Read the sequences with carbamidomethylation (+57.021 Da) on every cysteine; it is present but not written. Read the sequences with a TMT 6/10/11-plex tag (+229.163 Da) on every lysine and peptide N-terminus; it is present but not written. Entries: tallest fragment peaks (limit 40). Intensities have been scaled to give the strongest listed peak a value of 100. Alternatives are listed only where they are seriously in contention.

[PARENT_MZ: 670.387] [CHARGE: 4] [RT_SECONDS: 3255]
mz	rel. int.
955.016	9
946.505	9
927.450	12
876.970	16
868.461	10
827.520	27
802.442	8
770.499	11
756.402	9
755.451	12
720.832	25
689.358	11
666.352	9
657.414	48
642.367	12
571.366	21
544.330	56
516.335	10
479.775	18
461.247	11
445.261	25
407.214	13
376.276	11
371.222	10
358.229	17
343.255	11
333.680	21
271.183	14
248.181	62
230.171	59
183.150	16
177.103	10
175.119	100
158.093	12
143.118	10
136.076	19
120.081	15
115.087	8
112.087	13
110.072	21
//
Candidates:
1. QSVILGVSSGLGRPEVEAELPRR, probability 90%
Modifications: only the fixed ones; Elemental formula: C113[13C]4H201N34[15N]O36; Monoisotopic mass: 2677.5078 Da; Matched intensity: 55%; Observed mass: 2677.519 Da
Ions assigned: 175.119: y1; 271.183: y4^2; 371.222: y6^2; 876.970: y16^2; 955.016: y18^2; 358.229: b1; 445.261: b2; 544.330: b3; 657.414: b4; 770.499: b5; 827.520: b6; 158.093: y1-NH3; 868.461: y16-NH3^2; 946.505: y18-NH3^2; 516.335: a3; 112.087: imm. R-NH3; 230.171: tag ion

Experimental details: Sample organism: Synechococcus elongatus PCC 7942 = FACHB-805. Proteomic analysis of a Synechococcus elongatus PCC 7942 strain engineered for inducible sucrose secretion, to see how sucrose export changes the proteome. Samples were TMT-labelled and pooled, so the single run holds several conditions mixed together. Sample conditions: strain: PCC 7942. The proteins were cleaved with trypsin. Instrument = Q Exactive HF.